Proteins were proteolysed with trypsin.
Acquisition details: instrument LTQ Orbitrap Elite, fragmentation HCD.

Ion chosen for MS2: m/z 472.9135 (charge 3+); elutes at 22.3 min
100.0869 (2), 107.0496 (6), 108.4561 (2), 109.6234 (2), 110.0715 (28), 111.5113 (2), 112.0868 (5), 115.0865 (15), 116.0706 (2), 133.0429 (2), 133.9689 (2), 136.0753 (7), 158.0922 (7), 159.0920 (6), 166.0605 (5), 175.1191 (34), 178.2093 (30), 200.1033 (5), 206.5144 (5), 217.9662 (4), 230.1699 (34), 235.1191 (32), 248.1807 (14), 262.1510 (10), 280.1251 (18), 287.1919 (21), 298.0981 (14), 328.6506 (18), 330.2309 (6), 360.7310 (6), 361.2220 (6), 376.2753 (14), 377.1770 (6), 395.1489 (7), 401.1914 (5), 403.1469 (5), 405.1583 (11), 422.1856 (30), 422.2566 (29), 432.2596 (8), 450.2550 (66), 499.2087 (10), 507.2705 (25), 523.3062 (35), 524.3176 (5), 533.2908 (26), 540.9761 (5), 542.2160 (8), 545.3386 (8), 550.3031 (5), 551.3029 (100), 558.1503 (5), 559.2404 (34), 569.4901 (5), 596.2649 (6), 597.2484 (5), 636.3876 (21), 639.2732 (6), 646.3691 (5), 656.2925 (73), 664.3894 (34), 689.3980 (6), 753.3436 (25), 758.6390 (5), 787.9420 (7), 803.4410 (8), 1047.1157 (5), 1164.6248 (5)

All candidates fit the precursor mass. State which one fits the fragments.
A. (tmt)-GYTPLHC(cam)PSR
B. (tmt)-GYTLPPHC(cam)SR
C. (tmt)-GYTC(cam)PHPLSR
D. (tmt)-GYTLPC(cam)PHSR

B, which is (tmt)-GYTLPPHC(cam)SR. Matches among the b and y ions: 7 for A, 13 for B, 5 for C and 10 for D.

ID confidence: 0.99
Peak annotations:
- b3, 551.3029
- y5, 656.2925
- b2, 450.2550
- a3, 523.3062
- whole tag, 230.1699
- y1, 175.1191
- y4, 559.2404
- b4, 664.3894
- int. PH, 235.1191
- y3, 422.1856
- a2, 422.2566
- imm. H, 110.0715
- b3-H2O, 533.2908
- y6, 753.3436
- a4, 636.3876
- b1, 287.1919
- y4++, 280.1251
- y5++, 328.6506
- int. HC(cam), 298.0981
- y3-NH3, 405.1583
- y2, 262.1510
- y4-NH3, 542.2160
- int. PHC(cam), 395.1489
- imm. Y, 136.0753
- y1-NH3, 158.0922
- y6++, 377.1770
- y5-NH3, 639.2732
- imm. R-NH3, 112.0868
- imm. C(cam), 133.0429